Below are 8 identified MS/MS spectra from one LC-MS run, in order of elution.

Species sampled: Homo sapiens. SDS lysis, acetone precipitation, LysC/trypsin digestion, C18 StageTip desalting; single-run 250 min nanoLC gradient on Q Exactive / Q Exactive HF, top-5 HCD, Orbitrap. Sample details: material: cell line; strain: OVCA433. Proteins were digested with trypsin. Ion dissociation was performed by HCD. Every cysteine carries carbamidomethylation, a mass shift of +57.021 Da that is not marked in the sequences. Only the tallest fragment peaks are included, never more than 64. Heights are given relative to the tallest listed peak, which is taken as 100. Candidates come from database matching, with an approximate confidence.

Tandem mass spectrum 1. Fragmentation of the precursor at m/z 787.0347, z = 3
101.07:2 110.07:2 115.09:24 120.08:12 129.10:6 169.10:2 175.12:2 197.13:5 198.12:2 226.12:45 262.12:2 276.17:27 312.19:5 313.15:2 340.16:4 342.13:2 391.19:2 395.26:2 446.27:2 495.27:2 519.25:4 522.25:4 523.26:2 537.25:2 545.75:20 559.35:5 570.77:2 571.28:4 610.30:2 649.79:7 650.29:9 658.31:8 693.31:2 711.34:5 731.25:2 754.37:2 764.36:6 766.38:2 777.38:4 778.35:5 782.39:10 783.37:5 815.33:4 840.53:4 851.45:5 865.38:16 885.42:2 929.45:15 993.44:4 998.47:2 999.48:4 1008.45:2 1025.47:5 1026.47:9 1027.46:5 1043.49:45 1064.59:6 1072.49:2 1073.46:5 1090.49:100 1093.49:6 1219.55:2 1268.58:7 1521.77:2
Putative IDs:
* ASLNHSTAFNPQPQSQMQDTR via the M+1 peak (90%)
Modified residues: none | Intensity explained: 78% | Taxon: Homo sapiens
Identified fragments:
101.07 2 imm. Q
110.07 2 imm. H
115.09 24 unassigned
120.08 12 imm. F
129.10 6 unassigned
169.10 2 unassigned
175.12 2 y(1)
197.13 5 unassigned
198.12 2 internal PQ-CO
226.12 45 internal PQ
262.12 2 internal FN
276.17 27 y(2)
312.19 5 unassigned
313.15 2 internal PQS
340.16 4 internal NPQ
342.13 2 unassigned
391.19 2 y(3)
395.26 2 unassigned
446.27 2 unassigned
495.27 2 a(5)
519.25 4 y(4)
522.25 4 b(10)(2+)
523.26 2 b(5)
537.25 2 unassigned
545.75 20 y(9)(2+)
559.35 5 unassigned
570.77 2 b(11)(2+)
571.28 4 b(11)(2+) iso1
610.30 2 b(6)
649.79 7 y(11)-NH3(2+)
650.29 9 y(5)
658.31 8 y(11)(2+)
693.31 2 unassigned
711.34 5 b(7)
731.25 2 unassigned
754.37 2 unassigned
764.36 6 b(8)-H2O
766.38 2 unassigned
777.38 4 unassigned
778.35 5 y(6)
782.39 10 b(8)
783.37 5 unassigned
815.33 4 unassigned
840.53 4 unassigned
851.45 5 unassigned
865.38 16 y(7)
885.42 2 unassigned
929.45 15 b(9)
993.44 4 y(8)
998.47 2 unassigned
999.48 4 unassigned
1008.45 2 unassigned
1025.47 5 b(10)-H2O
1026.47 9 b(10)-NH3
1027.46 5 unassigned
1043.49 45 b(10)
1064.59 6 unassigned
1072.49 2 y(9)-H2O
1073.46 5 y(9)-NH3
1090.49 100 y(9)
1093.49 6 unassigned
1219.55 2 unassigned
1268.58 7 b(12)
1521.77 2 unassigned

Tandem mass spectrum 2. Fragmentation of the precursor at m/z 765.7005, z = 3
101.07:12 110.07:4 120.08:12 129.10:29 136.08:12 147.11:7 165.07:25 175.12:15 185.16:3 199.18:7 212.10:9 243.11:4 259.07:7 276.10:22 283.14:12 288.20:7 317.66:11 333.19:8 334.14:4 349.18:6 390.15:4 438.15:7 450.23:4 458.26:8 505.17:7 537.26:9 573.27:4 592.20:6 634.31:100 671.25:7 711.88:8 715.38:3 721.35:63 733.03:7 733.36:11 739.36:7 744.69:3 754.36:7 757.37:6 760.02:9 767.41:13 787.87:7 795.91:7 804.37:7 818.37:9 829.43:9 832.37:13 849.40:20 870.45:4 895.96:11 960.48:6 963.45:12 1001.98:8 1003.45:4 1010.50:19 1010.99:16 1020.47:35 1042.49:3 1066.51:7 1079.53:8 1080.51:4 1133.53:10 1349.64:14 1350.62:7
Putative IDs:
* M[Oxidation]QNDSILKSELGNQSPSTSSR (99%)
Modified residues: oxidation on M1 | Intensity explained: 62% | Taxon: Homo sapiens
Identified fragments:
101.07 12 imm. Q
110.07 4 unassigned
120.08 12 unassigned
129.10 29 unassigned
136.08 12 unassigned
147.11 7 unassigned
165.07 25 unassigned
175.12 15 y(1)
185.16 3 unassigned
199.18 7 unassigned
212.10 9 b(2)-CH4SO
243.11 4 internal QN
259.07 7 b(2)-NH3
276.10 22 b(2)
283.14 12 unassigned
288.20 7 unassigned
317.66 11 y(6)(2+)
333.19 8 unassigned
334.14 4 unassigned
349.18 6 y(3)
390.15 4 b(3)
438.15 7 unassigned
450.23 4 y(4)
458.26 8 internal LKSE
505.17 7 b(4)
537.26 9 y(5)
573.27 4 b(10)-NH3(2+)
592.20 6 b(5)
634.31 100 y(6)
671.25 7 unassigned
711.88 8 unassigned
715.38 3 unassigned
721.35 63 y(7)
733.03 7 unassigned
733.36 11 unassigned
739.36 7 y(14)(2+)
744.69 3 unassigned
754.36 7 unassigned
757.37 6 unassigned
760.02 9 parent-NH3(3+)
767.41 13 unassigned
787.87 7 b(14)(2+)
795.91 7 y(15)(2+)
804.37 7 unassigned
818.37 9 b(7)
829.43 9 unassigned
832.37 13 y(8)-NH3
849.40 20 y(8)
870.45 4 unassigned
895.96 11 y(17)(2+)
960.48 6 unassigned
963.45 12 y(9)
1001.98 8 y(19)-NH3(2+)
1003.45 4 y(10)-NH3
1010.50 19 y(19)(2+)
1010.99 16 unassigned
1020.47 35 y(10)
1042.49 3 unassigned
1066.51 7 unassigned
1079.53 8 unassigned
1080.51 4 unassigned
1133.53 10 unassigned
1349.64 14 y(13)
1350.62 7 unassigned

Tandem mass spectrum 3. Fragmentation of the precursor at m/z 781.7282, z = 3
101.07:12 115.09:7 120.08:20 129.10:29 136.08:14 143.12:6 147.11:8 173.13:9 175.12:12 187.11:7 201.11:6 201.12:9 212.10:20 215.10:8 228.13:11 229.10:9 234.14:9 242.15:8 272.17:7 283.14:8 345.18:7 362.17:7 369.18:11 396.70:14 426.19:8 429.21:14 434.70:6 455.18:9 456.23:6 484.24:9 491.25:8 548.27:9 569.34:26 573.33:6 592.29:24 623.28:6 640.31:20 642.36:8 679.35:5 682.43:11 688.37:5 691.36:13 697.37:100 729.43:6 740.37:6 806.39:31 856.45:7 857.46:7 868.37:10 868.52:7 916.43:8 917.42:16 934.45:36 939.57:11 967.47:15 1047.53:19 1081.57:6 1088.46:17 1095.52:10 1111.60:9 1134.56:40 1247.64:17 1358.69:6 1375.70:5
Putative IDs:
* GNKEPNPMVQLSIQDVTQESK via the M+1 peak (90%)
Modified residues: none | Intensity explained: 60% | Taxon: Homo sapiens
Identified fragments:
101.07 12 imm. Q
115.09 7 unassigned
120.08 20 unassigned
129.10 29 y(1)-H2O
136.08 14 unassigned
143.12 6 unassigned
147.11 8 y(1)
173.13 9 internal LS-CO
175.12 12 unassigned
187.11 7 internal DV-CO
201.11 6 internal PM-CO
201.12 9 internal LS
212.10 20 internal PN
215.10 8 internal DV
228.13 11 internal VQ
229.10 9 internal PM
234.14 9 y(2)
242.15 8 internal QL
272.17 7 a(3)
283.14 8 b(3)-NH3
345.18 7 y(3)-H2O
362.17 7 unassigned
369.18 11 b(7)(2+)
396.70 14 unassigned
426.19 8 b(8)-NH3(2+)
429.21 14 b(4)
434.70 6 b(8)(2+)
455.18 9 unassigned
456.23 6 internal PMVQ
484.24 9 b(9)(2+)
491.25 8 y(4)
548.27 9 b(10)(2+)
569.34 26 unassigned
573.33 6 unassigned
592.29 24 y(5)
623.28 6 b(6)-NH3
640.31 20 b(6)
642.36 8 unassigned
679.35 5 y(12)-H2O(2+)
682.43 11 unassigned
688.37 5 unassigned
691.36 13 y(6)
697.37 100 unassigned
729.43 6 unassigned
740.37 6 unassigned
806.39 31 y(7)
856.45 7 unassigned
857.46 7 unassigned
868.37 10 unassigned
868.52 7 unassigned
916.43 8 y(8)-H2O
917.42 16 y(8)-NH3
934.45 36 y(8)
939.57 11 unassigned
967.47 15 b(9)
1047.53 19 y(9)
1081.57 6 unassigned
1088.46 17 unassigned
1095.52 10 b(10)
1111.60 9 unassigned
1134.56 40 y(10)
1247.64 17 y(11)
1358.69 6 y(12)-NH3
1375.70 5 y(12)

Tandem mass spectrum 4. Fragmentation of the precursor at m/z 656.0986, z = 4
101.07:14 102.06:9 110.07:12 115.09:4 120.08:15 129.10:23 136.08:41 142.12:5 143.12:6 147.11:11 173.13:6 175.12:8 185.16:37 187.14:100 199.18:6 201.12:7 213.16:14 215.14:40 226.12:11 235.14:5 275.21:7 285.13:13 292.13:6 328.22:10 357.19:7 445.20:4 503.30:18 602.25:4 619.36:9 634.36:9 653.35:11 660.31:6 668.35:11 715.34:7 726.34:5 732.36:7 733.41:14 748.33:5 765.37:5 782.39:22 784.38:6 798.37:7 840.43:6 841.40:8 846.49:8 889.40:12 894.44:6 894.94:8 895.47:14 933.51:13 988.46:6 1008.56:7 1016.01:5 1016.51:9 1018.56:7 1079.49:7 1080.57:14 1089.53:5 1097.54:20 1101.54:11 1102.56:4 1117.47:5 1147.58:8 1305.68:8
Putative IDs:
* TILVYSRPPCQPQFSLTEPMKK via the M+1 peak (90%)
Modified residues: only the fixed ones | Intensity explained: 61% | Taxon: Homo sapiens
Identified fragments:
101.07 14 imm. Q
102.06 9 imm. E
110.07 12 unassigned
115.09 4 unassigned
120.08 15 imm. F
129.10 23 y(1)-H2O
136.08 41 imm. Y
142.12 5 unassigned
143.12 6 unassigned
147.11 11 y(1)
173.13 6 internal SL-CO
175.12 8 unassigned
185.16 37 internal LV-CO
187.14 100 a(2)
199.18 6 unassigned
201.12 7 internal SL
213.16 14 internal LV
215.14 40 b(2)
226.12 11 internal QP
235.14 5 unassigned
275.21 7 y(2)
285.13 13 unassigned
292.13 6 unassigned
328.22 10 b(3)
357.19 7 internal PMK
445.20 4 unassigned
503.30 18 y(4)
602.25 4 unassigned
619.36 9 unassigned
634.36 9 unassigned
653.35 11 y(11)(2+)
660.31 6 unassigned
668.35 11 unassigned
715.34 7 unassigned
726.34 5 unassigned
732.36 7 unassigned
733.41 14 unassigned
748.33 5 unassigned
765.37 5 unassigned
782.39 22 unassigned
784.38 6 unassigned
798.37 7 unassigned
840.43 6 unassigned
841.40 8 unassigned
846.49 8 unassigned
889.40 12 unassigned
894.44 6 y(15)(2+)
894.94 8 y(15)(2+) iso1
895.47 14 unassigned
933.51 13 y(8)
988.46 6 unassigned
1008.56 7 unassigned
1016.01 5 y(17)(2+)
1016.51 9 y(17)(2+) iso1
1018.56 7 unassigned
1079.49 7 unassigned
1080.57 14 y(9)
1089.53 5 unassigned
1097.54 20 y(18)(2+)
1101.54 11 unassigned
1102.56 4 unassigned
1117.47 5 unassigned
1147.58 8 unassigned
1305.68 8 y(11)

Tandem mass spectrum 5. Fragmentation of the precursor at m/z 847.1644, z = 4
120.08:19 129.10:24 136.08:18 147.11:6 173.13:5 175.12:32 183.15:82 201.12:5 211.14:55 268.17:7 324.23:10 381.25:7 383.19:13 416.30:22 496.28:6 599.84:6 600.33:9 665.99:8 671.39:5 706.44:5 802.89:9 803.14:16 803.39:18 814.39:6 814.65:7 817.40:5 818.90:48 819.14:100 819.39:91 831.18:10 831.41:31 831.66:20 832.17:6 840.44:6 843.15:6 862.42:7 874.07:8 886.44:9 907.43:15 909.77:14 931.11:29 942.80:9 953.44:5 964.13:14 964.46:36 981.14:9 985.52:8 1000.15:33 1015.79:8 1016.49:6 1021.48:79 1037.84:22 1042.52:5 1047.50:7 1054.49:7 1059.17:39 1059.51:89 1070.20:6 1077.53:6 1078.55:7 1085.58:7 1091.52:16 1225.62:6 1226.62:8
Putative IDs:
* LPIGDVATQYFADRDM[Oxidation]FCAGRVPEEDLKR (90%)
Modified residues: oxidation on M16 | Intensity explained: 68% | Taxon: Homo sapiens
Identified fragments:
120.08 19 imm. F
129.10 24 unassigned
136.08 18 imm. Y
147.11 6 unassigned
173.13 5 unassigned
175.12 32 y(1)
183.15 82 a(2)
201.12 5 unassigned
211.14 55 b(2)
268.17 7 internal PIG
324.23 10 b(3)
381.25 7 b(4)
383.19 13 internal PIGD
416.30 22 y(3)
496.28 6 b(5)
599.84 6 y(10)(2+)
600.33 9 unassigned
665.99 8 unassigned
671.39 5 unassigned
706.44 5 unassigned
802.89 9 unassigned
803.14 16 unassigned
803.39 18 unassigned
814.39 6 unassigned
814.65 7 unassigned
817.40 5 unassigned
818.90 48 y(28)(4+)
819.14 100 y(28)(4+) iso1
819.39 91 y(28)(4+) iso2
831.18 10 unassigned
831.41 31 unassigned
831.66 20 unassigned
832.17 6 unassigned
840.44 6 unassigned
843.15 6 unassigned
862.42 7 y(14)(2+)
874.07 8 unassigned
886.44 9 unassigned
907.43 15 y(22)(3+)
909.77 14 unassigned
931.11 29 y(23)(3+)
942.80 9 unassigned
953.44 5 unassigned
964.13 14 y(24)(3+)
964.46 36 y(24)(3+) iso1
981.14 9 unassigned
985.52 8 y(8)
1000.15 33 unassigned
1015.79 8 unassigned
1016.49 6 unassigned
1021.48 79 y(26)(3+)
1037.84 22 unassigned
1042.52 5 unassigned
1047.50 7 unassigned
1054.49 7 unassigned
1059.17 39 y(27)(3+)
1059.51 89 y(27)(3+) iso1
1070.20 6 unassigned
1077.53 6 unassigned
1078.55 7 unassigned
1085.58 7 unassigned
1091.52 16 y(28)(3+)
1225.62 6 unassigned
1226.62 8 unassigned

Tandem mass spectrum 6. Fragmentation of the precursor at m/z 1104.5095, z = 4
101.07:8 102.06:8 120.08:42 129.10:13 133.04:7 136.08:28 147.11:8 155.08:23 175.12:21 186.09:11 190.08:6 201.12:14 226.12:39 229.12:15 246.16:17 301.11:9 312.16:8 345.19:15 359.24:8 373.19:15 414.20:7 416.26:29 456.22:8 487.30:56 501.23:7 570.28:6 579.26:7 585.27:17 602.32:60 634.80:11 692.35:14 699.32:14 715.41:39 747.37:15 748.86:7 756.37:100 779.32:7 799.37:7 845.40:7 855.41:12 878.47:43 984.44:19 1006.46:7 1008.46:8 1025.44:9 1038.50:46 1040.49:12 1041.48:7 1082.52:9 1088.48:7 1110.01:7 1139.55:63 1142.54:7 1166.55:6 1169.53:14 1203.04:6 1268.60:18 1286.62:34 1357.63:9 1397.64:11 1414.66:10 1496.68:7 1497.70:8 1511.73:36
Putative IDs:
* FGMDKIYEGQVEVTGDEYNVESIDGQPGAFTCYLDAGLAR (99%)
Modified residues: only the fixed ones | Intensity explained: 83% | Taxon: Homo sapiens
Identified fragments:
101.07 8 imm. Q
102.06 8 imm. E
120.08 42 imm. F
129.10 13 unassigned
133.04 7 imm. C(cam)
136.08 28 imm. Y
147.11 8 unassigned
155.08 23 internal PG
175.12 21 y(1)
186.09 11 internal GQ
190.08 6 unassigned
201.12 14 internal VT
226.12 39 internal QP
229.12 15 internal VE
246.16 17 y(2)
301.11 9 internal DGQ
312.16 8 unassigned
345.19 15 unassigned
359.24 8 y(3)
373.19 15 internal PGAF
414.20 7 internal EGQV
416.26 29 y(4)
456.22 8 unassigned
487.30 56 y(5)
501.23 7 unassigned
570.28 6 y(10)(2+)
579.26 7 b(5)
585.27 17 b(10)(2+)
602.32 60 y(6)
634.80 11 b(11)(2+)
692.35 14 b(6)
699.32 14 b(12)(2+)
715.41 39 y(7)
747.37 15 y(14)-H2O(2+)
748.86 7 b(13)(2+)
756.37 100 y(14)(2+)
779.32 7 unassigned
799.37 7 unassigned
845.40 7 unassigned
855.41 12 b(7)
878.47 43 y(8)
984.44 19 b(8)
1006.46 7 unassigned
1008.46 8 unassigned
1025.44 9 unassigned
1038.50 46 y(9)
1040.49 12 unassigned
1041.48 7 b(9)
1082.52 9 unassigned
1088.48 7 b(19)(2+)
1110.01 7 unassigned
1139.55 63 y(10)
1142.54 7 unassigned
1166.55 6 unassigned
1169.53 14 b(10)
1203.04 6 unassigned
1268.60 18 b(11)
1286.62 34 y(11)
1357.63 9 unassigned
1397.64 11 b(12)
1414.66 10 unassigned
1496.68 7 unassigned
1497.70 8 unassigned
1511.73 36 y(14)

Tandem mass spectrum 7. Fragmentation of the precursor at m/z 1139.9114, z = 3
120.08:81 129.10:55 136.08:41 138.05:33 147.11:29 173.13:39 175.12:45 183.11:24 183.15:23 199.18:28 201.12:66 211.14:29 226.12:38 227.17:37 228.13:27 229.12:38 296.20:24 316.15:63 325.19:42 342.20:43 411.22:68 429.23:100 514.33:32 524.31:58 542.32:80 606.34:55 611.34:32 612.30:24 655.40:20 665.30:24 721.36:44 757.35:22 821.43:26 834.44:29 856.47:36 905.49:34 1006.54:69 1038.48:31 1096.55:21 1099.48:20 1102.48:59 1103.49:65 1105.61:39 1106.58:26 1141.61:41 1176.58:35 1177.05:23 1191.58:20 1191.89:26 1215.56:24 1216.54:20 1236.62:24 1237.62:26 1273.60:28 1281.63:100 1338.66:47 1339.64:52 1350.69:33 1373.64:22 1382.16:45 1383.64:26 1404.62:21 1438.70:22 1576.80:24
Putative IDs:
* ISLDLLSNPLCEQDQDLLNMVTALDTAMKR (99%)
Modified residues: only the fixed ones | Intensity explained: 62% | Taxon: Homo sapiens
Identified fragments:
120.08 81 unassigned
129.10 55 unassigned
136.08 41 unassigned
138.05 33 unassigned
147.11 29 unassigned
173.13 39 a(2)
175.12 45 y(1)
183.11 24 b(2)-H2O
183.15 23 internal PL-CO
199.18 28 internal LL-CO
201.12 66 b(2)
211.14 29 internal PL
226.12 38 unassigned
227.17 37 internal LL
228.13 27 internal LN
229.12 38 internal LD
296.20 24 b(3)-H2O
316.15 63 internal SLD
325.19 42 internal NPL
342.20 43 internal LDL
411.22 68 b(4)-H2O
429.23 100 b(4)
514.33 32 unassigned
524.31 58 b(5)-H2O
542.32 80 b(5)
606.34 55 y(5)
611.34 32 unassigned
612.30 24 unassigned
655.40 20 b(6)
665.30 24 unassigned
721.36 44 y(6)
757.35 22 unassigned
821.43 26 unassigned
834.44 29 y(7)
856.47 36 b(8)
905.49 34 y(8)
1006.54 69 y(9)
1038.48 31 unassigned
1096.55 21 y(19)(2+)
1099.48 20 unassigned
1102.48 59 unassigned
1103.49 65 unassigned
1105.61 39 y(10)
1106.58 26 unassigned
1141.61 41 unassigned
1176.58 35 y(20)(2+)
1177.05 23 unassigned
1191.58 20 unassigned
1191.89 26 unassigned
1215.56 24 unassigned
1216.54 20 unassigned
1236.62 24 y(11)
1237.62 26 y(11) iso1
1273.60 28 unassigned
1281.63 100 y(22)(2+)
1338.66 47 y(23)(2+)
1339.64 52 unassigned
1350.69 33 y(12)
1373.64 22 y(24)-NH3(2+)
1382.16 45 y(24)(2+)
1383.64 26 unassigned
1404.62 21 unassigned
1438.70 22 y(25)(2+)
1576.80 24 unassigned

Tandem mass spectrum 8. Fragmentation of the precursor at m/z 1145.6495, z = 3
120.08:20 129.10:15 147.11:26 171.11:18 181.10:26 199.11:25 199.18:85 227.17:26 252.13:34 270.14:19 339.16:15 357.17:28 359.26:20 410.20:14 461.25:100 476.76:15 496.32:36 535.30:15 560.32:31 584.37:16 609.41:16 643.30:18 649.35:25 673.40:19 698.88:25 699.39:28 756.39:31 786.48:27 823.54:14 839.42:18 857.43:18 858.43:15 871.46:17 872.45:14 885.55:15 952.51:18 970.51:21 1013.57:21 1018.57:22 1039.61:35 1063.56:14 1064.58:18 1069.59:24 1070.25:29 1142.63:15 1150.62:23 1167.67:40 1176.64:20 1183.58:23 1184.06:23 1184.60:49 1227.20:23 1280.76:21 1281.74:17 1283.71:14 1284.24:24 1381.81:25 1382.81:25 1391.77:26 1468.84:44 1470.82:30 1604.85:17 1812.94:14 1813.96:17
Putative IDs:
* IIPTASASQLTLVDLVCALSTLQTDTLLHLVK (90%)
Modified residues: only the fixed ones | Intensity explained: 36% | Taxon: Homo sapiens
Identified fragments:
120.08 20 unassigned
129.10 15 y(1)-H2O
147.11 26 y(1)
171.11 18 unassigned
181.10 26 unassigned
199.11 25 unassigned
199.18 85 a(2)
227.17 26 b(2)
252.13 34 internal PTA-H2O
270.14 19 internal PTA
339.16 15 unassigned
357.17 28 internal PTAS
359.26 20 y(3)
410.20 14 unassigned
461.25 100 unassigned
476.76 15 unassigned
496.32 36 y(4)
535.30 15 unassigned
560.32 31 unassigned
584.37 16 unassigned
609.41 16 y(5)
643.30 18 unassigned
649.35 25 unassigned
673.40 19 unassigned
698.88 25 unassigned
699.39 28 unassigned
756.39 31 unassigned
786.48 27 unassigned
823.54 14 y(7)
839.42 18 unassigned
857.43 18 unassigned
858.43 15 unassigned
871.46 17 unassigned
872.45 14 unassigned
885.55 15 unassigned
952.51 18 unassigned
970.51 21 unassigned
1013.57 21 unassigned
1018.57 22 unassigned
1039.61 35 y(9)
1063.56 14 unassigned
1064.58 18 unassigned
1069.59 24 unassigned
1070.25 29 y(30)(3+)
1142.63 15 unassigned
1150.62 23 unassigned
1167.67 40 y(10)
1176.64 20 unassigned
1183.58 23 unassigned
1184.06 23 unassigned
1184.60 49 unassigned
1227.20 23 y(22)(2+)
1280.76 21 y(11)
1281.74 17 unassigned
1283.71 14 unassigned
1284.24 24 unassigned
1381.81 25 y(12)
1382.81 25 y(12) iso1
1391.77 26 unassigned
1468.84 44 y(13)
1470.82 30 unassigned
1604.85 17 unassigned
1812.94 14 unassigned
1813.96 17 unassigned